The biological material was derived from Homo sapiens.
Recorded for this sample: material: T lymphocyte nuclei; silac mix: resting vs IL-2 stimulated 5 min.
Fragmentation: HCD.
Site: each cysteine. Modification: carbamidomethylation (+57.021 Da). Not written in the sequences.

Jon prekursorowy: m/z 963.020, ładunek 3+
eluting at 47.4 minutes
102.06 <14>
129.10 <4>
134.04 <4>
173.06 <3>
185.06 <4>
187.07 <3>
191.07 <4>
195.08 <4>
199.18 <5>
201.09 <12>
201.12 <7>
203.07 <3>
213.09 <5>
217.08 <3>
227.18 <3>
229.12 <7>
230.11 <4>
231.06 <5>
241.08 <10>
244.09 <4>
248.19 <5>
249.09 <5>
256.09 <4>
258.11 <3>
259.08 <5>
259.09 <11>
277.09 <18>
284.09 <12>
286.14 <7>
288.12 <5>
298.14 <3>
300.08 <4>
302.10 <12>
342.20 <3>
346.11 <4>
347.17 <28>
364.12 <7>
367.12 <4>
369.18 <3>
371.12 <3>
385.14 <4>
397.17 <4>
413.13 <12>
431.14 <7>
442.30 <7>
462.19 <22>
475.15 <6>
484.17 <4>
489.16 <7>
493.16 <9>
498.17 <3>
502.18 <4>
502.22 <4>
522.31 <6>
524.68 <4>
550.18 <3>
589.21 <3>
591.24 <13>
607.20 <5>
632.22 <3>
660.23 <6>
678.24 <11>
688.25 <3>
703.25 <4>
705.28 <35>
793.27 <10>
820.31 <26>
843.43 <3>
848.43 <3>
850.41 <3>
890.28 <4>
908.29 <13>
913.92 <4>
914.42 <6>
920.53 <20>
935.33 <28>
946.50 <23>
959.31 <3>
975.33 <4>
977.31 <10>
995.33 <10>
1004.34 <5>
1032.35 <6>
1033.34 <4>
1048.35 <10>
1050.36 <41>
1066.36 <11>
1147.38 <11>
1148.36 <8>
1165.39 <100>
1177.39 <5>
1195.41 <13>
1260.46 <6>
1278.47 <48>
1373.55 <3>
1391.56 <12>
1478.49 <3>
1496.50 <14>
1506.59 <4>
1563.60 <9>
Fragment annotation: {"134.04": "y1 +D", "191.07": "y2 +G", "347.17": "y3 +R", "462.19": "y4 +D", "591.24": "y5 +E", "705.28": "y6 +N", "820.31": "y7 +D", "935.33": "y8 +D", "1050.36": "y9 +D", "1165.39": "y10 +D", "1278.47": "y11 +L", "1391.56": "y12 +L", "1506.59": "y13 +D", "1563.60": "y14 +G", "277.09": "b2 +M[Oxidation]E", "364.12": "b3 +S", "493.16": "b4 +E", "550.18": "b5 +G", "607.20": "b6 +G", "678.24": "b7 +A", "793.27": "b8 +D", "908.29": "b9 +D", "995.33": "b10 +S", "1066.36": "b11 +A", "1195.41": "b12 +E", "1496.50": "b15 +EGD", "173.06": "y2-H2O", "688.25": "y6-NH3", "1032.35": "y9-H2O", "1033.34": "y9-NH3", "1147.38": "y10-H2O", "1148.36": "y10-NH3", "1260.46": "y11-H2O", "1373.55": "y12-H2O", "213.09": "b2-CH4SO", "259.08": "b2-H2O", "346.11": "b3-H2O", "475.15": "b4-H2O", "660.23": "b7-H2O", "890.28": "b9-H2O", "977.31": "b10-H2O", "1048.35": "b11-H2O", "1177.39": "b12-H2O", "1478.49": "b15-H2O", "249.09": "a2", "185.06": "int(DS-H2O)", "187.07": "int(EG)", "199.18": "int(LL-CO)", "201.09": "int(AE)", "201.12": "int(DL-CO)", "203.07": "int(DS)", "217.08": "int(ES)", "227.18": "int(LL)", "229.12": "int(DL)", "231.06": "int(DD)", "241.08": "int(EE-H2O)", "244.09": "int(NE)", "259.09": "int(EE)", "286.14": "int(GDL)", "288.12": "int(SAE)", "302.10": "int(ADD)", "342.20": "int(DLL)", "431.14": "int(EEGD)", "102.06": "Imm-E"}
Putative peptide: M[Oxidation]ESEGGADDSAEEGDLLDDDDNEDRGD - 0.99
Calculated monoisotopic mass: 2886.0377 Da | Matched intensity: 79% | Cleavages seen: 25 of 26 | Protein: Heterogeneous nuclear ribonucleoproteins C1/C2 (HNRNPC, P07910) | Protein's organism: Homo sapiens | Order not shown by the fragments: M1-E2